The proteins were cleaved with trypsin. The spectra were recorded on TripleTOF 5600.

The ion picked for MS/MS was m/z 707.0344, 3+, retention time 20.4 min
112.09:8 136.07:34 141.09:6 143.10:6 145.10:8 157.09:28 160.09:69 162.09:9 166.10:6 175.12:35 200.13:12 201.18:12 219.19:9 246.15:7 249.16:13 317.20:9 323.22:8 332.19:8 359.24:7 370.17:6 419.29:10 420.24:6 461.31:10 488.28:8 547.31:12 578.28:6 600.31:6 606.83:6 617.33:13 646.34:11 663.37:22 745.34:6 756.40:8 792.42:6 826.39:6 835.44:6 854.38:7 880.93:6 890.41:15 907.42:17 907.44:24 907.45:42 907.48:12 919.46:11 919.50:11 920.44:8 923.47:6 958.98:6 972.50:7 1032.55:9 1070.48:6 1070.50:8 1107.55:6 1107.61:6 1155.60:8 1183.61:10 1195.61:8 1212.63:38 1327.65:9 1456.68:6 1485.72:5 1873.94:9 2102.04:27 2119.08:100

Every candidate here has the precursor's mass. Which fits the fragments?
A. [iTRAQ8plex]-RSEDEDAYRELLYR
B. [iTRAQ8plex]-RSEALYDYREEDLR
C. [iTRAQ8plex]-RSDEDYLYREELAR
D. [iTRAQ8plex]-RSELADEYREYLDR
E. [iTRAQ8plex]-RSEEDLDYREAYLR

C; [iTRAQ8plex]-RSDEDYLYREELAR. Matched fragment ions of the b and y series: 4 for A, 2 for B, 16 for C, 2 for D and 2 for E.

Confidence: 90%
Identified fragments: 112.09 immonium R-NH3, 136.07 immonium Y, 175.12 y1, 246.15 y2, 332.19 b3^2+, 359.24 y3, 461.31 b1, 488.28 y4, 600.31 y5-NH3, 617.33 y5, 646.34 b3-NH3, 663.37 b3, 756.40 y6-NH3, 792.42 b4, 880.93 b11^2+, 890.41 b5-NH3, 907.44 b5, 919.46 y7-NH3, 1032.55 y8-NH3, 1070.50 b6, 1183.61 b7, 1195.61 y9-NH3, 1212.63 y9, 1327.65 y10, 1456.68 y11, 1485.72 b9-NH3, 1873.94 b12